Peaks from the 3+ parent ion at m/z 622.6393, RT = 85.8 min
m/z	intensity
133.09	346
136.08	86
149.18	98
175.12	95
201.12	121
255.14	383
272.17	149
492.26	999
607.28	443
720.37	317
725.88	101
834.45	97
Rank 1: LSQDDAAQGFLLDGYPR
Estimated probability: 0.90
Modified residues: none
Molecular formula: C82H124N22O28
Monoisotopic mass: 1864.8955 Da
Mass error: +0.3 ppm
Share of listed intensity explained: 80%
Bond coverage: 6 of 16
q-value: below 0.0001
Measured neutral mass: 1864.896 Da
Residues the ladder does not order: L1-S2, Q3-L11, G14-Y15
Marked peaks: 136.08 Imm-Y | 175.12 y1 | 201.12 b2 | 255.14 y2-NH3 | 272.17 y2 | 492.26 y4 | 607.28 y5 | 720.37 y6

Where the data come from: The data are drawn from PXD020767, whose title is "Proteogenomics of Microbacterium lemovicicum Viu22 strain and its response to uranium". The sample was prepared from Microbacterium sp. LEw-1055. Experimental condition: strain: Viu22. The proteins were cleaved with trypsin. Spectra were acquired on Q Exactive HF.